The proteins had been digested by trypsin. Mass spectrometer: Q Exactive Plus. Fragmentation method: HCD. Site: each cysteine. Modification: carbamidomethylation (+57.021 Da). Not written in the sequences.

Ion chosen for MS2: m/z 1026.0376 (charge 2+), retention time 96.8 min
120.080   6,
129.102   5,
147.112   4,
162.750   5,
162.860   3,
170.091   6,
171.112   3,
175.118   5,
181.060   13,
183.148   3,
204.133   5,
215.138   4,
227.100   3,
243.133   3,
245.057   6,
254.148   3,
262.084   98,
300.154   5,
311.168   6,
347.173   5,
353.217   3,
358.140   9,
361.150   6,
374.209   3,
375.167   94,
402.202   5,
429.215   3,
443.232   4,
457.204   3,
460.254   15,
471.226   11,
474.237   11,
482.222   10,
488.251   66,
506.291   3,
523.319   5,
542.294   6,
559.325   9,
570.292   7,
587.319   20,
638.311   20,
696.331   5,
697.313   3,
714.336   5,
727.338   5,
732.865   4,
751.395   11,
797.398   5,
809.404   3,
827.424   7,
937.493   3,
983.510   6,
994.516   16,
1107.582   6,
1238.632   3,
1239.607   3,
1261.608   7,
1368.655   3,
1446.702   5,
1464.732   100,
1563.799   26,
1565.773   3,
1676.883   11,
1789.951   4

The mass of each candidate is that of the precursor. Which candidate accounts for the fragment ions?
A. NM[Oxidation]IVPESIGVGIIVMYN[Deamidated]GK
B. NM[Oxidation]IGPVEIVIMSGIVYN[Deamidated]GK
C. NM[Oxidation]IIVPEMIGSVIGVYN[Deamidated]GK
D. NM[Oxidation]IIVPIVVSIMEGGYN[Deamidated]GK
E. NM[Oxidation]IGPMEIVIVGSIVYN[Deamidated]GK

Choice C, NM[Oxidation]IIVPEMIGSVIGVYN[Deamidated]GK.

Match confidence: probable, 85%
Ion assignments:
- y1-H2O, 129.10
- y1, 147.11
- internal-IG, 171.11
- y2, 204.13
- internal-PE, 227.10
- b2-NH3, 245.06
- b2, 262.08
- b3-CH4SO, 311.17
- a3, 347.17
- b3-NH3, 358.14
- internal-M[Oxidation]II, 374.21
- b3, 375.17
- a4, 460.25
- b4-NH3, 471.23
- y4, 482.22
- b4, 488.25
- b5-CH4SO, 523.32
- a5, 559.33
- b5-NH3, 570.29
- b5, 587.32
- y6, 638.31
- y14^2, 732.87
- y7, 751.40
- y9, 937.49
- y10, 994.52
- y12, 1238.63
- y14, 1464.73
- y15, 1563.80
- y16, 1676.88
- y17, 1789.95